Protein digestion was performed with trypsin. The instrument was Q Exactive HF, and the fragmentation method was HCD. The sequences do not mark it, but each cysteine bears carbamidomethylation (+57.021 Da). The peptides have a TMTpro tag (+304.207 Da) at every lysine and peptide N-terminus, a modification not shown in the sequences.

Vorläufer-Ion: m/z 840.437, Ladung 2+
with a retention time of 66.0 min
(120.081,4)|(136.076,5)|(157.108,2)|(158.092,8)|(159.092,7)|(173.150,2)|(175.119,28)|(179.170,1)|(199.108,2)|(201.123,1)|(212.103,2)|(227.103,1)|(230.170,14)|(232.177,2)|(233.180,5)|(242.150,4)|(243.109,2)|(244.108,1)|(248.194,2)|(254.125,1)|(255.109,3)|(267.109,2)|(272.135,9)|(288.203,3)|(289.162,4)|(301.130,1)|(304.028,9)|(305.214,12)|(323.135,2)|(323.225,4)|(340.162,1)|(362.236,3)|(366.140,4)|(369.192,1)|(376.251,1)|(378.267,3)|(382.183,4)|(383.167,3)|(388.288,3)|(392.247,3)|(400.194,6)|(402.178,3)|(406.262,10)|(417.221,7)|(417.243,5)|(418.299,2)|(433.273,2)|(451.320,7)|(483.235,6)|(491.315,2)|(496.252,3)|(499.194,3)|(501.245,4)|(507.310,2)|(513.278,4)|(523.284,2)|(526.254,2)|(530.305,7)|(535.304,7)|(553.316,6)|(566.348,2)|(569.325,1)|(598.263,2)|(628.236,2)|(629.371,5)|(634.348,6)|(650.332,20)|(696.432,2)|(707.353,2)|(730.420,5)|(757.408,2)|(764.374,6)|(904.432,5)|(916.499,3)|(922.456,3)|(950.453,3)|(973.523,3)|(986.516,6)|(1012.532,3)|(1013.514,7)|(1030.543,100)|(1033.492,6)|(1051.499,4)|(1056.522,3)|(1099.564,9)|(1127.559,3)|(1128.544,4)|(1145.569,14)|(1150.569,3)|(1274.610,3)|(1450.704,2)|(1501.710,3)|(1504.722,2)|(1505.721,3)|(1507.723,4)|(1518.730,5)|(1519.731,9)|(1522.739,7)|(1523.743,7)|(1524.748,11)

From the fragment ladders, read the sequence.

For precursor m/z 840.437 and charge 2+: neutral mass 1678.859 Da.

y fragments, read from the C-terminus, starting with one water and one proton (19.018):
y1 175.119: +156.101 = R
y2 289.162: +114.043 = N
y3 417.221: +128.059 = Q
y4 530.305: +113.084 = L/I
y5 629.371: +99.066 = V
y6 730.420: +101.049 = T
y7 916.499: +186.079 = W
y8 973.523: +57.024 = G
y9 1030.543: +57.020 = G
y10 1145.569: +115.026 = a mass that would fit D
y11 1274.610: +129.041 = E
MH+ minus the last y ion: 405.26 = T with the terminal +304.21

b ladder, starting at 1.007 for a proton, read from the N-terminus:
b1 406.262: +405.255 = T with the terminal +304.21
b2 535.304: +129.042 = E
b3 650.332: +115.028 = a mass that would fit D
b4 707.353: +57.021 = G
b5 764.374: +57.021 = G
b6 950.453: +186.079 = W
b7 1051.499: +101.046 = T
b8 1150.569: +99.070 = V

Reading, N- to C-terminus: TE<115.028>GGWTVLQNR (unresolved stretches are given as masses). Each L may be isoleucine.

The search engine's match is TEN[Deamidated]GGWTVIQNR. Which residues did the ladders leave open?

115.028: N[Deamidated], 115.027 by calculation
Total: 1678.860 Da calculated, 1678.859 Da from the precursor.

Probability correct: 0.99
Ions assigned: 1030.543: y9 | 175.119: y1 | 650.332: b3 | 1145.569: y10 | 305.214: tag ion | 406.262: b1 | 272.135: y2-NH3 | 158.092: y1-NH3 | 535.304: b2 | 159.092: immonium W | 1013.514: y9-NH3 | 417.221: y3 | 530.305: y4 | 764.374: b5 | 400.194: y3-NH3 | 1033.492: b7-H2O | 629.371: y5 | 730.420: y6 | 1051.499: b7 | 289.162: y2 | 513.278: y4-NH3 | 242.150: internal IQ | 1128.544: y10-NH3 | 950.453: b6 | 378.267: a1 | 1127.559: y10-H2O | 402.178: internal GGWT | 973.523: y8 | 1012.532: y9-H2O | 1150.569: b8 | 1274.610: y11 | 922.456: a6 | 916.499: y7 | 507.310: a2 | 707.353: b4 | 157.108: y1-H2O | 243.109: internal QN | 201.123: internal TV | 244.108: internal GW | 301.130: internal GGW